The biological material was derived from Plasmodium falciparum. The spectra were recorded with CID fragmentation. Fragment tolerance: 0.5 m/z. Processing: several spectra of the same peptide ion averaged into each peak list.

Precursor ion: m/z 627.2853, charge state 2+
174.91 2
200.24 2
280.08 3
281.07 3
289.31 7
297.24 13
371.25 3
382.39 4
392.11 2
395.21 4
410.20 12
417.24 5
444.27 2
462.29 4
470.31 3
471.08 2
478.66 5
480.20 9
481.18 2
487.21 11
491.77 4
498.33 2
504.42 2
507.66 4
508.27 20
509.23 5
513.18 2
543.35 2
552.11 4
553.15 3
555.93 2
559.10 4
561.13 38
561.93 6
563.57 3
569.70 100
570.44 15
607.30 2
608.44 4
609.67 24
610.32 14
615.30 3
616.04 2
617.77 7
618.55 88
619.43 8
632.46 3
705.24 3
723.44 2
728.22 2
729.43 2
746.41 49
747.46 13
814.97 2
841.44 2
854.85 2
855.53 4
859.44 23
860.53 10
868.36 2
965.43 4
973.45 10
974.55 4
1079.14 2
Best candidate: S(+79.97)ININTNQNR (confidence 99%)
Modified residues: phosphorylation on S1
Molecular formula: C46H81N18O21P
Monoisotopic mass: 1252.5561 Da
Share of listed intensity explained: 50%
Residues the ladder does not order: S1-I2, N9-R10
Explained peaks: 618.55 parent-H2O(2+), 746.41 y6, 859.44 y7, 508.27 b4, 747.46 y6 M+1, 297.24 b3-H3PO4, 410.20 b4-H3PO4, 487.21 y8(2+), 860.53 y7 M+1, 973.45 y8, 480.20 a4, 289.31 y2, 509.23 b4 M+1, 417.24 y3, 395.21 b3, 965.43 b8, 974.55 y8 M+1, 281.07 b2, 632.46 y5, 615.30 y5-NH3, 729.43 y6-NH3, 723.44 b6, 841.44 y7-H2O